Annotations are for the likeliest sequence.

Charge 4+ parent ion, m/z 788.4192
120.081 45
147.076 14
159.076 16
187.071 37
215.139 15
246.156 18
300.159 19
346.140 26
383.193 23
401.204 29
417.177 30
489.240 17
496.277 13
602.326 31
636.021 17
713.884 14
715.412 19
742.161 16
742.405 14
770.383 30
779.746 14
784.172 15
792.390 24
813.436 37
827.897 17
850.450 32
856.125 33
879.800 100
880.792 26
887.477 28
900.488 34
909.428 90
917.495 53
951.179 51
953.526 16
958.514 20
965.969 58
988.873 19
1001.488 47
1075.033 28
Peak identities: y2 +AR 246.16, y4 +NE 489.24, y5 +L 602.33, y6 +L 715.41, y8 +GQ 900.49, y17^2 953.53, y17^3 636.02, y21^3 779.75, y22^3 +T 813.44, y23^3 +Q 856.13, y24^3 +A 879.80, y25^3 +L 917.50, y26^3 +T 951.18, y27^3 +L 988.87, b2 +GE 187.07, b3 +L 300.16, b4 +T 401.20, b24^3 850.45, b4-H2O 383.19, b5-H2O 496.28, a2 159.08, precursor-NH3^4 784.17, LT internal 215.14
Match: GELTLAQTGMKDVPREEKPAVGQLLNEAR
Match confidence: 90%
Mods: none
Theoretical neutral mass: 3149.6503 Da
Precursor error: -0.8 ppm
Intensity explained: 56%
Cleavages seen: 13 of 28
Protein match: Phenylalanine--tRNA ligase alpha subunit (pheS, B2UP39)
Protein positions: 37-65
Taxon: Akkermansia muciniphila
Measured neutral mass: 3149.648 Da

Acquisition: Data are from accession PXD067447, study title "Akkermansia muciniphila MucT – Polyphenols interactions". The analysed material came from Akkermansia muciniphila ATCC BAA-835. Experimental condition: strain: MucT (ATCC BAA-835); material: cells; medium: basal medium; treatment: vehicle control; time: 21 h. The proteins were cleaved with trypsin. Fragmentation: HCD; instrument: Orbitrap Exploris 480.